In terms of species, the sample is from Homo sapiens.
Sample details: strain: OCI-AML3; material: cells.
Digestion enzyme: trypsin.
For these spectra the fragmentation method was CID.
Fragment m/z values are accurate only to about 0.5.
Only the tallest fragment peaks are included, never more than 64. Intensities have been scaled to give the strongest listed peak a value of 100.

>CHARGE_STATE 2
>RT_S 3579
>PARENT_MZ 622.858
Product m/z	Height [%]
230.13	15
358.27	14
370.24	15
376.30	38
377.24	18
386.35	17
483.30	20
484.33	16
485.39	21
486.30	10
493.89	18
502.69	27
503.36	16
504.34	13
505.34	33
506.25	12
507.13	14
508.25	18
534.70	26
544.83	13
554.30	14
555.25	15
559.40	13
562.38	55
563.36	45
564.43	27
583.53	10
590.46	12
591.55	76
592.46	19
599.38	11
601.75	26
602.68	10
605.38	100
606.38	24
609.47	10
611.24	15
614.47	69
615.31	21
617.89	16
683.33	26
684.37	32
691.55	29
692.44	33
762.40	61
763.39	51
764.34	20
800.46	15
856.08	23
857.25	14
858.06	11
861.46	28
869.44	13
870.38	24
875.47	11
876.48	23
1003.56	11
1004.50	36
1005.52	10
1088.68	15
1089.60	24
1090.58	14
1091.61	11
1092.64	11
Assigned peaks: 376.30 y1, 505.34 y2, 562.38 y3, 691.55 y4, 762.40 y5, 875.47 y6, 1003.56 y7, 370.24 b3, 483.30 b4, 554.30 b5, 683.33 b6, 869.44 b8, 358.27 y1-H2O, 506.25 y2 isotope
First choice: IQQIAEGEK(tmt), almost certain, 99%
Modifications: a TMT 6/10/11-plex tag on K9
Cleavages seen: 7 of 8
Precursor neutral mass: 1243.701 Da
Stretches of unproven order: I1-Q2